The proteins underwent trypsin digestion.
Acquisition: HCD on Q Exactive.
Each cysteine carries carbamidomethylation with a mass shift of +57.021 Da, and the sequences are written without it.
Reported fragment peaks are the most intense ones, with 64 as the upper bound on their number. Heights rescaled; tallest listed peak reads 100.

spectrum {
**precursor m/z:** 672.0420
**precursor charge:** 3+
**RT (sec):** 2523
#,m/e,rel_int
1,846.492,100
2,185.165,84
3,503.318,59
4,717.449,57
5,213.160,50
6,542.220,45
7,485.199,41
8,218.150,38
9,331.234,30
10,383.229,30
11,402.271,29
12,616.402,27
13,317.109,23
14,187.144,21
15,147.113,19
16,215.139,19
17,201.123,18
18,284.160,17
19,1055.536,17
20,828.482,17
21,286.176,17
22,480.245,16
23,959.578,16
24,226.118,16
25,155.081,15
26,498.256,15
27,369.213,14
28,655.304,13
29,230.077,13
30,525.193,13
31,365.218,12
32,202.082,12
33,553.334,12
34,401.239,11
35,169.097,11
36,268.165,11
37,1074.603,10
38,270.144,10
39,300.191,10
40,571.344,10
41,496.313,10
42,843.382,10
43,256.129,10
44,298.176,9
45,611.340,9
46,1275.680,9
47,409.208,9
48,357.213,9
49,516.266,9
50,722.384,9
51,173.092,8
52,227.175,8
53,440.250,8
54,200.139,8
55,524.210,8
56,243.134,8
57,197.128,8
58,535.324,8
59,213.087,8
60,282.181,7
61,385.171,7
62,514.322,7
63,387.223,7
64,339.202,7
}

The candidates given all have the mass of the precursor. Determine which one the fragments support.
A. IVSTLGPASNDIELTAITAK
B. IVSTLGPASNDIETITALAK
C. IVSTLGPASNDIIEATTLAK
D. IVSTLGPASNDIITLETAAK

Candidate B. Ion matches (b and y): 15 for A, 18 for B, 14 for C and 13 for D.

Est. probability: 99%
Explained peaks: y1 +K = 147.113; y2 +A = 218.150; y3 +L = 331.234; y4 +A = 402.271; y5 +T = 503.318; y6 +I = 616.402; y7 +T = 717.449; y8 +E = 846.492; y9 +I = 959.578; y10 +D = 1074.603; y12 +SN = 1275.680; y14++ +PA = 722.384; b2 +IV = 213.160; b3 +S = 300.191; b4 +T = 401.239; b5 +L = 514.322; b6 +G = 571.344; b11 = 1055.536; y2-H2O = 200.139; y2-NH3 = 201.123; y8-H2O = 828.482; b3-H2O = 282.181; b4-H2O = 383.229; b5-H2O = 496.313; b6-H2O = 553.334; a2 = 185.165; GP internal = 155.081; PA internal = 169.097; TA internal = 173.092; TL-CO internal = 187.144; TL-H2O internal = 197.128; SN internal = 202.082; TL internal = 215.139; GPA internal = 226.118; ND internal = 230.077; IE internal = 243.134; PAS internal = 256.129; LGP internal = 268.165; ITA internal = 286.176; SND internal = 317.109; LGPA internal = 339.202; TALA internal = 357.213; TLGP internal = 369.213; TITA internal = 387.223; PASND internal = 485.199